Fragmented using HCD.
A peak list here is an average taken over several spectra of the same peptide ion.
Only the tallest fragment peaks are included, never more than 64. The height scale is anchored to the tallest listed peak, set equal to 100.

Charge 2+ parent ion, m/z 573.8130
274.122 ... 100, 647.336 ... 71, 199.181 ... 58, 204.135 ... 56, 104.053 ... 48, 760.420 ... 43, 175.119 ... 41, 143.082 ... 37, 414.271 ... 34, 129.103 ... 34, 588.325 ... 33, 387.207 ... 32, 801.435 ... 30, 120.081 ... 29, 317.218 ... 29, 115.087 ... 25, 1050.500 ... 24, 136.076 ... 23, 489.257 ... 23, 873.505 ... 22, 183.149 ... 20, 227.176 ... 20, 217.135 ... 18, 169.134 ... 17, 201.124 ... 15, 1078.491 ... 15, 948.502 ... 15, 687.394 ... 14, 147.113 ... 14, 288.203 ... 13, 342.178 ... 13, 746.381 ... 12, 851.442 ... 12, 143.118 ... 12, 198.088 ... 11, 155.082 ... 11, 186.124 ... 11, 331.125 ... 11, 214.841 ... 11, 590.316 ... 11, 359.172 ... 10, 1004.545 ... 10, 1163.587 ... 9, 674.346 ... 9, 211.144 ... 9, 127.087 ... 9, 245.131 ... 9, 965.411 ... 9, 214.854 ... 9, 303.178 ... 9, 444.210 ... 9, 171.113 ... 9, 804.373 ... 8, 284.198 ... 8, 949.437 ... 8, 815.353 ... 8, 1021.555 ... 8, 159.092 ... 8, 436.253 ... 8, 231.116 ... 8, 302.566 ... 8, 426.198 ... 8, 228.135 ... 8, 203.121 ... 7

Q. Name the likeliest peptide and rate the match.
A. (+43.01)-VMLLGSGELGK - confident

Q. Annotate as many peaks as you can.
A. 274.122 b2, 647.336 y7, 204.135 y2, 104.053 M immonium, 760.420 y8, 143.082 b1, 129.103 y1-H2O, 387.207 b3, 317.218 y3, 115.087 a1, 873.505 y9, 147.113 y1, 186.124 y2-H2O, 331.125 internal-GSGE, 590.316 y6, 1004.545 y10, 284.198 internal-LLG

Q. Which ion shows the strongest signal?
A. The annotation at m/z 274.122 is b2, which stands for the first 2 residues (VM), charge 1+.

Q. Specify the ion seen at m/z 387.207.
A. m/z 387.207 is assigned as b3, that is, the first 3 residues (VML), charge 1+.

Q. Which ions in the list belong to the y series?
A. y1, y2, y3, y6, y7, y8, y9 and y10.